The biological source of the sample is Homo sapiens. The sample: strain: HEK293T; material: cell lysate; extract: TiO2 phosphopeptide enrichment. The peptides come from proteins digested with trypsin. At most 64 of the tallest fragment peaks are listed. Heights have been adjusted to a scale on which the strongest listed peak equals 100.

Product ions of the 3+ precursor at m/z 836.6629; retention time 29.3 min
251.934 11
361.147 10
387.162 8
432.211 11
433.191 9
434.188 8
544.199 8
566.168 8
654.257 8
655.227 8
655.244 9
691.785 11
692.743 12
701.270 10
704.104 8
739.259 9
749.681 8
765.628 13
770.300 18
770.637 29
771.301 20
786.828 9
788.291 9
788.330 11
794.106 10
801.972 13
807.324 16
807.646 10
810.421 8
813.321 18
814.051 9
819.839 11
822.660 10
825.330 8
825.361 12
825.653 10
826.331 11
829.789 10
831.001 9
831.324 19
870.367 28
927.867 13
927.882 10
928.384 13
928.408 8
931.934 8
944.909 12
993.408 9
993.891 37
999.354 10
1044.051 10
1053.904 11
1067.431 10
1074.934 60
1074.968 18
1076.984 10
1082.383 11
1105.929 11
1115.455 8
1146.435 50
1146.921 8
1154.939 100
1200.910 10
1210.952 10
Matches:
* AQC(+57.02)YMDTEQY(+79.97)EEAVRDYEK - 0.70
* AQC(+57.02)YMDTEQYEEAVRDY(+79.97)EK - 0.15
Species: Homo sapiens; Measured neutral mass: 2506.967 Da
Fragment ions (best match):
- y12(2+), 819.839
- y13(2+), 870.367
- y14(2+), 927.882
- y15(2+), 993.408
- y16(2+), 1074.934
- y17(2+), 1154.939
- y17(3+), 770.300
- b8, 999.354
- y7-NH3(2+), 432.211
- y17-NH3(2+), 1146.435
- p-NH3(3+), 831.001
- y17(3+)+i, 770.637
- y14(2+)+i, 928.384